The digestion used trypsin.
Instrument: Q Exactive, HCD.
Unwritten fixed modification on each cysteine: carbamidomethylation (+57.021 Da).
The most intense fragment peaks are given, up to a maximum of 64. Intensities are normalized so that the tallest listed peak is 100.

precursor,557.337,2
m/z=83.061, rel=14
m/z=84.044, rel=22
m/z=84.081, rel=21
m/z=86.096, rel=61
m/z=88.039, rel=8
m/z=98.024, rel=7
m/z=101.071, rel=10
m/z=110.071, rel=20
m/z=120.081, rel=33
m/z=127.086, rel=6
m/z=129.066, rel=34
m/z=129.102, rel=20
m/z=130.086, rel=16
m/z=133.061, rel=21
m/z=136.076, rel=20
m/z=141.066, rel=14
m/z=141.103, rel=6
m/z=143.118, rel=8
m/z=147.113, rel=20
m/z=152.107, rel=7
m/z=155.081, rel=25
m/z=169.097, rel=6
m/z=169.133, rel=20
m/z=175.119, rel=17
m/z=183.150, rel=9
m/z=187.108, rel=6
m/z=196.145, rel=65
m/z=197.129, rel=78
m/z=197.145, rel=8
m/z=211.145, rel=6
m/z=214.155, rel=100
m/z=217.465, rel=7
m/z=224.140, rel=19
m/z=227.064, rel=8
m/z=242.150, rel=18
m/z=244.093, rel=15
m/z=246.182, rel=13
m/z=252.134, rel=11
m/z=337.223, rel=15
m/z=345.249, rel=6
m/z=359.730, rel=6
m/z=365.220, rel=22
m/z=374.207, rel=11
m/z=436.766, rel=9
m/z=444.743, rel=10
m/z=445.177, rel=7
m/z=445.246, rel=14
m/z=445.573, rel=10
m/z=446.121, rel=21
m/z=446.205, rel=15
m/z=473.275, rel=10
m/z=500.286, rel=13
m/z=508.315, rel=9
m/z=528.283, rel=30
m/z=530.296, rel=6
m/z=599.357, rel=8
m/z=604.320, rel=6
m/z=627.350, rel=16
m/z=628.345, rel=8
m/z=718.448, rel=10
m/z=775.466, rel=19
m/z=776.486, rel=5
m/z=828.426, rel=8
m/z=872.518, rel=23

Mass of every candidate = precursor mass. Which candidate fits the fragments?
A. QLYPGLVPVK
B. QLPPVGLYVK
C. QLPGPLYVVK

(C)

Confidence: almost certain, 99%
Marked peaks:
y1	147.11
y2	246.18
y3	345.25
y4	508.32
y6	718.45
y6(2+)	359.73
y7	775.47
y8	872.52
y8(2+)	436.77
b2	242.15
y1-18	129.10
y1-17	130.09
b2-18	224.14
a1	101.07
a2	214.16
int. PGP	252.13
int. LPGP	365.22
int. PLY	374.21
int. PLYV	473.28
int. PGPLY	528.28
int. PGPLYV	627.35
Imm-Q-17	84.04
Imm-K-17	84.08
Imm-L/I	86.10
Imm-Y	136.08